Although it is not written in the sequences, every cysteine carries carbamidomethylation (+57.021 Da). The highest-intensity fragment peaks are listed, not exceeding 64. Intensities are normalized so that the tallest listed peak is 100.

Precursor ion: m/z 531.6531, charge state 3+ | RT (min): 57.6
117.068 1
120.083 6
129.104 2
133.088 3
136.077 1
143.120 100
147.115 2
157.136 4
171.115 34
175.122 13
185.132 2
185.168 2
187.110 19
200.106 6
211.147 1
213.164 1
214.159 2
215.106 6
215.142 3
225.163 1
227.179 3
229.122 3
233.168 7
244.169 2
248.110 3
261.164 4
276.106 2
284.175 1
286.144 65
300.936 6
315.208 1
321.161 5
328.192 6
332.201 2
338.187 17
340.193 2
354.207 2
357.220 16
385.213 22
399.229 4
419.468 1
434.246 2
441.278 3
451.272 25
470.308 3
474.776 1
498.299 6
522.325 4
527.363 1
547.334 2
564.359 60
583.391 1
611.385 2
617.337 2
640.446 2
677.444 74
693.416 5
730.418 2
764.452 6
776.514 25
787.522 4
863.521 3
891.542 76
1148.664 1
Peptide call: IFAIGDIVAGAPLAHK
Assignment confidence: probable, 90%
Competing matches: nothing close
Modified residues: none; Elemental formula: C75H121N19O19; Error: +18.1 ppm; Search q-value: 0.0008; Protein match: Dihydrolipoyl dehydrogenase (lpdA, A0A1D2LH46); Position in protein: 309-324; Taxon: Brochothrix thermosphacta; Observed mass: 1591.937 Da; Termini: one end was not made by the enzyme; Residues whose order the peaks leave open: I1-F2, G5-D6, G10-A14
Fragment matches: F immonium (120.083); y1-H2O (129.104); y1 (147.115); a2 (233.168); b2 (261.164); y2 (284.175); b3 (332.201); y3-NH3 (338.187); y4-NH3 (451.272); b6 (617.337); y7 (693.416); b7 (730.418); y8 (764.452); y9 (863.521); y12 (1148.664)

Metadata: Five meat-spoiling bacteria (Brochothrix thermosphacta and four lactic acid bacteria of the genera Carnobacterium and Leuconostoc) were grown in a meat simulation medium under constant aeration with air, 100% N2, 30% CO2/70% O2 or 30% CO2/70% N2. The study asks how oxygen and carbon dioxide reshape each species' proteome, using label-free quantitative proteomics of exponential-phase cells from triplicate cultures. Experimental condition: material: bacterial cells; medium: meat simulation medium; time: exponential growth phase. Protein cleavage by trypsin. Fragment spectra were generated by HCD and measured on Q Exactive HF-X.